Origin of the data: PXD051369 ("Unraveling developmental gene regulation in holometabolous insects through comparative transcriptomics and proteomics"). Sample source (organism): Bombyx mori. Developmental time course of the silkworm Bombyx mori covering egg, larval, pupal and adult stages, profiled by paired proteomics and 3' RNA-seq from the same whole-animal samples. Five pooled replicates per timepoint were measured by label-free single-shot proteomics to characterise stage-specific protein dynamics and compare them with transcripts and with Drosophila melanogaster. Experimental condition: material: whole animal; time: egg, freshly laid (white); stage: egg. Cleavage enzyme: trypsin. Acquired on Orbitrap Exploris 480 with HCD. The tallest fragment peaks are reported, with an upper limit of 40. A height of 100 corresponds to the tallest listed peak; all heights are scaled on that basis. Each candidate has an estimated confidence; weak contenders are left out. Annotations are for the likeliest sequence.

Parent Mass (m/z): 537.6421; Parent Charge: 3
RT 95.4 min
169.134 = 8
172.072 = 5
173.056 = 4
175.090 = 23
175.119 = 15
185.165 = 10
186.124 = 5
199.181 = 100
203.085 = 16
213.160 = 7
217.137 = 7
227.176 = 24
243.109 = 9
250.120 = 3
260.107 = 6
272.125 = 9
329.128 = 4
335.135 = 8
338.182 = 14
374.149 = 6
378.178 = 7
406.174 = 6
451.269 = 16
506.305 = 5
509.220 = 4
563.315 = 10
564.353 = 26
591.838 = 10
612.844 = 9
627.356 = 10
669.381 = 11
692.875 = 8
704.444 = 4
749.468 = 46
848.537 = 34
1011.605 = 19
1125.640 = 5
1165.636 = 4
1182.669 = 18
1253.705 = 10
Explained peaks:
| m/z | ion |
|---|---|
| 172.072 | GN internal |
| 175.090 | MA-CO internal |
| 175.119 | y1 |
| 199.181 | a2 |
| 203.085 | MA internal |
| 227.176 | b2 |
| 243.109 | AGN internal |
| 260.107 | MAG internal |
| 335.135 | GNY internal |
| 338.182 | y2 |
| 374.149 | MAGN internal |
| 406.174 | AGNY internal |
| 451.269 | y3 |
| 506.305 | y7(2+) |
| 564.353 | y4 |
| 591.838 | y9(2+) |
| 627.356 | y10(2+) |
| 692.875 | y11(2+) |
| 749.468 | y5 |
| 848.537 | y6 |
| 1011.605 | y7 |
| 1125.640 | y8 |
| 1165.636 | y9-NH3 |
| 1182.669 | y9 |
| 1253.705 | y10 |
Proposed peptide: LIMAGNYVK(cam)IIYR
Confidence in the match: weak
Not ruled out: LIMAGNYVK(cam)LIYR (weak)
Neutral mass: 1609.904 Da